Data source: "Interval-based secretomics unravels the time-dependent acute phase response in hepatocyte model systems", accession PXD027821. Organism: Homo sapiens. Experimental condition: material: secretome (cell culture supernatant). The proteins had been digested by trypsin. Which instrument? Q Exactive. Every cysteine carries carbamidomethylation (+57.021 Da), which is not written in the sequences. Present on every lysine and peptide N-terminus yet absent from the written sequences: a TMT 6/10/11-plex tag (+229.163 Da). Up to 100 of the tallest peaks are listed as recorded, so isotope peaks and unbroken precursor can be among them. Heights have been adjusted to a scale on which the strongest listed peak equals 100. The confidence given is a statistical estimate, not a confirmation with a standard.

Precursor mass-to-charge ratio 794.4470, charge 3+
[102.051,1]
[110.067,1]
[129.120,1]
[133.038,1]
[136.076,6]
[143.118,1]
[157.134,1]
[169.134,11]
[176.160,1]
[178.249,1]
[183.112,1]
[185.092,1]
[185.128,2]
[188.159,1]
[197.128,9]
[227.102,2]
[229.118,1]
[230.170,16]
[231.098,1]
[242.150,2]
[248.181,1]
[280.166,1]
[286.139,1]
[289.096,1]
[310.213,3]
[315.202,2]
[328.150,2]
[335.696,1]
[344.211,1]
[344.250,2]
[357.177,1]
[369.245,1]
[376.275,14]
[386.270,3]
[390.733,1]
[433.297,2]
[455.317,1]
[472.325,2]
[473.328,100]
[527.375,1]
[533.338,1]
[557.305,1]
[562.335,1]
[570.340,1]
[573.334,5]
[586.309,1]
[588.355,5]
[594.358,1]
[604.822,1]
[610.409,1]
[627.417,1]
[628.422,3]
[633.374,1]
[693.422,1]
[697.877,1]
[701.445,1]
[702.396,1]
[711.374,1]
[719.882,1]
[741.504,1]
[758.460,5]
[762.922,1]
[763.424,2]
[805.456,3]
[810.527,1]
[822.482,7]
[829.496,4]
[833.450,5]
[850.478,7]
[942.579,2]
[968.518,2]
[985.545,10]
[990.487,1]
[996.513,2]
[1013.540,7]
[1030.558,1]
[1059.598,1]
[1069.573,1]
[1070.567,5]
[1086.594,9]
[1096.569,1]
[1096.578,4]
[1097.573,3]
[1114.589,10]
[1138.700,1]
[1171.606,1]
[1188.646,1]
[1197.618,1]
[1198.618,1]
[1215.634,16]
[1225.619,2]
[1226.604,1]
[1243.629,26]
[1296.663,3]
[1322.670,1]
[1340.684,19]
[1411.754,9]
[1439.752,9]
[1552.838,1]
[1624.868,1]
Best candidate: RFGPYYTEPVIAGLDPK [confident]
Modifications: only the fixed ones | Elemental formula: C107[13C]8H175N23[15N]2O29 | Calculated monoisotopic mass: 2380.3197 Da | Matched intensity: 85% | Bond coverage: 15 of 16 | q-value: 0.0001 | Protein match: Proteasome subunit beta type-3 (PSMB3, P49720) | Species: Homo sapiens | Precursor neutral mass: 2380.319 Da | Residues the ladder does not order: G3-P4
Peak labels:
immonium Y 136.076
IA-CO internal 157.134
PV-CO internal 169.134
IA internal 185.128
PV internal 197.128
EP internal 227.102
LD internal 229.118
whole tag 230.170
TE internal 231.098
IAG internal 242.150
GLD internal 286.139
PVI internal 310.213
TEP internal 328.150
b4-NH3++ 335.696
b4++ 344.211
AGLD internal 357.177
y1 376.275
b1 386.270
y2-H2O 455.317
y2 473.328
b2 533.338
y3-H2O 570.340
b3-NH3 573.334
y3 588.355
y4 701.445
b10-H2O++ 711.374
y5 758.460
a5 822.482
y6 829.496
b5-NH3 833.450
b5 850.478
y7 942.579
a6 985.545
b6-NH3 996.513
b6 1013.540
a7 1086.594
b7-H2O 1096.578
b7-H2O M+1 1097.573
b7 1114.589
y9 1138.700
a8 1215.634
b8-H2O 1225.619
b8-NH3 1226.604
b8 1243.629
b9-H2O 1322.670
b9 1340.684
a10 1411.754
b10 1439.752
b11 1552.838